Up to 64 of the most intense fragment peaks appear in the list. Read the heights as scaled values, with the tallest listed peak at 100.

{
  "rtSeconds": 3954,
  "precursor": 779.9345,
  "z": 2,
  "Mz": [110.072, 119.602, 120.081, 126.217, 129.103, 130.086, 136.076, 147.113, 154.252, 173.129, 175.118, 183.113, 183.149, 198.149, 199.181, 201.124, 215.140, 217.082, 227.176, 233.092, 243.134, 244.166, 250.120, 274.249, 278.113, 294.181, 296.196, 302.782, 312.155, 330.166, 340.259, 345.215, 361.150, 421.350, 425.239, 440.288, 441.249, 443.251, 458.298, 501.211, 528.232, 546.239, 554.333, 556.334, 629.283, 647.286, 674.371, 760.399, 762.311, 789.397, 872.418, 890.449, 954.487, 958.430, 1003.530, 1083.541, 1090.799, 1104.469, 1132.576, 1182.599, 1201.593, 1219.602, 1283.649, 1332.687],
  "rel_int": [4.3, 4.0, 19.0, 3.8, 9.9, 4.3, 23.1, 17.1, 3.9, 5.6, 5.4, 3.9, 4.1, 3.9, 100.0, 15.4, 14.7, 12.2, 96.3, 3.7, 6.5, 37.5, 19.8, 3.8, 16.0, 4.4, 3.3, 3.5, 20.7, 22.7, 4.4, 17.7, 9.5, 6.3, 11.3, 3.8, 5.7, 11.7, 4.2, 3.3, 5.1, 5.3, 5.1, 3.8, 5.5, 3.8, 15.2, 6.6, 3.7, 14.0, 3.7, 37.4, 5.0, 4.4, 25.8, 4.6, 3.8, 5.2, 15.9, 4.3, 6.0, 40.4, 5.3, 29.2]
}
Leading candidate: ILLSELTDTDLTPK
Probability correct: 99%
Chemical formula: C69H119N15O25 | Calculated mass: 1557.8502 Da | Bond coverage: 11 of 13 | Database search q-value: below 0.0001 | Precursor neutral mass: 1557.854 Da | Residues the ladder does not order: T9-D10
Fragment ions: 129.103 y1-H2O, 130.086 y1-NH3, 147.113 y1, 173.129 LS-CO internal, 183.113 LS-H2O internal, 199.181 a2, 201.124 LS internal, 215.140 LT internal, 217.082 SE internal, 227.176 b2, 243.134 EL internal, 244.166 y2, 312.155 LSE-H2O internal, 330.166 LSE internal, 340.259 b3, 345.215 y3, 440.288 y4-H2O, 443.251 LLSE internal, 458.298 y4, 556.334 b5, 674.371 y6, 789.397 y7, 890.449 y8, 1003.530 y9, 1132.576 y10, 1201.593 y11-H2O, 1219.602 y11, 1332.687 y12
Apparently also in the isolation window: NYTVEDGDIIFFK [z=2] - 278.113 b2, 294.181 y2, 441.249 y3, 554.333 y4, 954.487 y8, 1083.541 y9, 1182.599 y10, 1283.649 y11

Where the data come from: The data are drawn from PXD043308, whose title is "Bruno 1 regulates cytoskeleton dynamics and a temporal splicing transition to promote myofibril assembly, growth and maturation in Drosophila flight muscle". Species sampled: Drosophila melanogaster. The sample: material: flight muscle. The proteins had been digested by trypsin. For these measurements the instrument was Q Exactive HF and fragmentation was done by HCD.